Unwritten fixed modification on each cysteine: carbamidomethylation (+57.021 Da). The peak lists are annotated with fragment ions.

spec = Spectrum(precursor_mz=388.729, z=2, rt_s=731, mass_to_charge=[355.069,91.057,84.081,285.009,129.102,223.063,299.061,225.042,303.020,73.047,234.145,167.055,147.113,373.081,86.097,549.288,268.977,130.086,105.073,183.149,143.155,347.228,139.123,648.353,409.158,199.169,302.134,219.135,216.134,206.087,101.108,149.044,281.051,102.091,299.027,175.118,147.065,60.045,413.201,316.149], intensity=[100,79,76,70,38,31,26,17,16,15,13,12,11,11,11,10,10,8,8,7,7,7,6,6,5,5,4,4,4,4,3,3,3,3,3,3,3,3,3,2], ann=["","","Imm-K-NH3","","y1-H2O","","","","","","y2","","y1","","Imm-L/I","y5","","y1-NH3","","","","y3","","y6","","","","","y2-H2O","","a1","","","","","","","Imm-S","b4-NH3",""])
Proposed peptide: KVSDLSK
Assignment confidence: 90%
Modified residues: none
Formula: C33H61N9O12
Theoretical neutral mass: 775.4440 Da
Explained intensity: 30%
Cleavages seen: 5 of 6
Measured neutral mass: 775.443 Da
Order taken from the database: S3-D4

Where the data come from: Origin (species): Schistosoma mansoni. Sample conditions: material: male posterior third (back end); time: adult, 45 days after mouse infection; sex: male. Enzymatic digestion was performed using trypsin.